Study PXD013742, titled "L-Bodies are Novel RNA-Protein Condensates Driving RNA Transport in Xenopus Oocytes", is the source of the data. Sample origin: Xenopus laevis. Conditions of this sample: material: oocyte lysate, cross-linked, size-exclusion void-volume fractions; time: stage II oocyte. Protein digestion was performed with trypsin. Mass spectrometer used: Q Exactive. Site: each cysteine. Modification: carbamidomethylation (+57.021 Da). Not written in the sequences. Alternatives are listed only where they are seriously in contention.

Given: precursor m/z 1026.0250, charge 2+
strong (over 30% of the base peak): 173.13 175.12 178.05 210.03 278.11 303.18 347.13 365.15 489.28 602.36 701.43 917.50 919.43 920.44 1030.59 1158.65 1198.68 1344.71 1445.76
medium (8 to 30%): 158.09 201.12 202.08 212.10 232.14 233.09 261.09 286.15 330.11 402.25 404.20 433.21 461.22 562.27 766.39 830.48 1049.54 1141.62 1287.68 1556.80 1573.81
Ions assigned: 158.09 y1-17 | 173.13 internal SL-28 | 175.12 y1 | 201.12 internal SL | 202.08 internal NS | 232.14 y2 | 261.09 b2-17 | 278.11 b2 | 286.15 y3-17 | 303.18 y3 | 347.13 b3-18 | 365.15 b3 | 402.25 y4 | 489.28 y5 | 602.36 y6 | 701.43 y7 | 830.48 y8 | 917.50 y9 | 1030.59 y10 | 1141.62 y11-17 | 1158.65 y11 | 1287.68 y12 | 1344.71 y13 | 1445.76 y14 | 1556.80 y15-17 | 1573.81 y15
Candidate peptides:
1) YNSLQTGEQLSEVISVAGR (0.99)
Mods: none
Elemental formula: C87H143N25O32
Calculated monoisotopic mass: 2050.0331 Da
Mass error: +1.1 ppm
Explained intensity: 72%
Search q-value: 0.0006
Measured neutral mass: 2050.035 Da
Order not fixed by the main ion series: Y1-N2